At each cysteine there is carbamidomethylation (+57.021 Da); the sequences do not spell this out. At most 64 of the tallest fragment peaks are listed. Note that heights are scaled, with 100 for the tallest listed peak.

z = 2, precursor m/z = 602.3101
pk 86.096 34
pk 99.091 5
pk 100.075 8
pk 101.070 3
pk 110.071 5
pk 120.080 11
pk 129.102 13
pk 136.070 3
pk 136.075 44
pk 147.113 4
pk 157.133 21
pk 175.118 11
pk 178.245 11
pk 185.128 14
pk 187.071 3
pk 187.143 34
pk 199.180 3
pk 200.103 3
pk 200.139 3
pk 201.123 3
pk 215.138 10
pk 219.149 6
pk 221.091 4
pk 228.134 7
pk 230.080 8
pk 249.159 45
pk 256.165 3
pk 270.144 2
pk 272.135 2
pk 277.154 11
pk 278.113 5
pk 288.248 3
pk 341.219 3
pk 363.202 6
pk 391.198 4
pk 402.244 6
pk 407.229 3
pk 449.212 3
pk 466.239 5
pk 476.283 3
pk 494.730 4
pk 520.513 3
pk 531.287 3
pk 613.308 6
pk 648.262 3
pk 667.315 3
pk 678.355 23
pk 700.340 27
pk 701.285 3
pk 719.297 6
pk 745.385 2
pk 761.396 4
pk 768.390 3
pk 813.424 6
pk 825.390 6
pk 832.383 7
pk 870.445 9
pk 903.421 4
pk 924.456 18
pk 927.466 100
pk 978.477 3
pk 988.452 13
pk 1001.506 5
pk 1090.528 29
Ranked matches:
1. IYGGLSFYQR - firm, 99%
Elemental formula: C57H82N14O15
Precursor mass error: -2.3 ppm
Backbone bonds with an ion: 8 of 9
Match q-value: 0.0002
Observed mass: 1202.606 Da
Residues the ladder does not order: Y8-Q9
Peak labels:
pk 86.096 34 (immonium L/I)
pk 99.091 5 (?)
pk 100.075 8 (?)
pk 101.070 3 (immonium Q)
pk 110.071 5 (?)
pk 120.080 11 (immonium F)
pk 129.102 13 (?)
pk 136.070 3 (?)
pk 136.075 44 (immonium Y)
pk 147.113 4 (?)
pk 157.133 21 (?)
pk 175.118 11 (y1)
pk 178.245 11 (?)
pk 185.128 14 (?)
pk 187.071 3 (?)
pk 187.143 34 (?)
pk 199.180 3 (?)
pk 200.103 3 (?)
pk 200.139 3 (?)
pk 201.123 3 (int. LS)
pk 215.138 10 (?)
pk 219.149 6 (?)
pk 221.091 4 (int. YG)
pk 228.134 7 (int. GGL)
pk 230.080 8 (?)
pk 249.159 45 (a2)
pk 256.165 3 (?)
pk 270.144 2 (?)
pk 272.135 2 (?)
pk 277.154 11 (b2)
pk 278.113 5 (int. YGG)
pk 288.248 3 (?)
pk 341.219 3 (?)
pk 363.202 6 (a4)
pk 391.198 4 (b4)
pk 402.244 6 (?)
pk 407.229 3 (?)
pk 449.212 3 (y3-NH3)
pk 466.239 5 (y3)
pk 476.283 3 (?)
pk 494.730 4 (?)
pk 520.513 3 (?)
pk 531.287 3 (?)
pk 613.308 6 (y4)
pk 648.262 3 (?)
pk 667.315 3 (?)
pk 678.355 23 (?)
pk 700.340 27 (y5)
pk 701.285 3 (?)
pk 719.297 6 (?)
pk 745.385 2 (?)
pk 761.396 4 (?)
pk 768.390 3 (?)
pk 813.424 6 (y6)
pk 825.390 6 (?)
pk 832.383 7 (?)
pk 870.445 9 (y7)
pk 903.421 4 (?)
pk 924.456 18 (?)
pk 927.466 100 (y8)
pk 978.477 3 (?)
pk 988.452 13 (?)
pk 1001.506 5 (?)
pk 1090.528 29 (y9)
Further peaks fit a co-eluting peptide: TIYM[+15.9949]FELNR (2+), giving 215.14 b2, 402.24 y3, 531.29 y4, 678.36 y5, 825.39 y6, 988.45 y7

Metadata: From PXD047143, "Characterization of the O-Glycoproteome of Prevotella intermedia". The sample was obtained from Prevotella intermedia ATCC 25611 = DSM 20706. The sample: strain: ATCC 25611. The digestion used trypsin. The spectra were recorded on Orbitrap Fusion Lumos.